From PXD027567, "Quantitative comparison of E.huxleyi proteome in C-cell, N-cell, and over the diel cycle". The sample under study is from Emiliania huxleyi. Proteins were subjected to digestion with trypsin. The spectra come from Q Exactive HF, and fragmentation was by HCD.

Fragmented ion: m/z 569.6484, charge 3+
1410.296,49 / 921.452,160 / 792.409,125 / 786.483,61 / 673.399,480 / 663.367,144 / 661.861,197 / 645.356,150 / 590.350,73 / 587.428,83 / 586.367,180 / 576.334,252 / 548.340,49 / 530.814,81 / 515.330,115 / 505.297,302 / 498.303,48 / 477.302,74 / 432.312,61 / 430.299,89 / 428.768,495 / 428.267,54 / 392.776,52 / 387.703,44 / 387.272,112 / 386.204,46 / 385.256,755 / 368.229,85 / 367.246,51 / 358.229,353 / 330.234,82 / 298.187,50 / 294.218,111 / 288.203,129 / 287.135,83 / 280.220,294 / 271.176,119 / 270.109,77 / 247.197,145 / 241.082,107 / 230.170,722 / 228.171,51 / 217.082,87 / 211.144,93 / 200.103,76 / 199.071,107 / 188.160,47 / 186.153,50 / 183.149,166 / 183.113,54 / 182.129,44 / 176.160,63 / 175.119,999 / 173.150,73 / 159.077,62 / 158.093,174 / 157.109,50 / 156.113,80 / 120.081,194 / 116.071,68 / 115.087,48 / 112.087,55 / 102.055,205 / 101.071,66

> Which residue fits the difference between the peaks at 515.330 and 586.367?
The spacing of 71.037 matches alanine (A), whose residue mass is 71.037.

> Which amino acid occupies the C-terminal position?
R, that is, arginine.

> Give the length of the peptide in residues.
13 amino acid residues.

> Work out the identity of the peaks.
101.071 is imm(Q); 102.055 is imm(E); 112.087 is imm(R-17); 120.081 is imm(F); 157.109 is y1-18; 158.093 is y1-17; 159.077 is int(AS); 175.119 is y1; 199.071 is int(SE-18); 200.103 is int(AQ); 217.082 is int(SE); 230.170 is tag ion; 271.176 is y2-17; 287.135 is int(SAQ); 288.203 is y2; 330.234 is a1; 358.229 is b1; 386.204 is int(SAQV); 387.272 is y3; 477.302 is a2; 498.303 is y4-17; 505.297 is b2; 515.330 is y4; 548.340 is a3; 576.334 is b3; 586.367 is y5; 645.356 is b4-18; 663.367 is b4; 673.399 is y6; 786.483 is y7; 792.409 is b5; 921.452 is b6

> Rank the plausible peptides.
(tmt)-QFASEEISAQVLR [99%]

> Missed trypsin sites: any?
Zero missed sites.

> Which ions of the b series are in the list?
b1, b2, b3, b4, b5 and b6.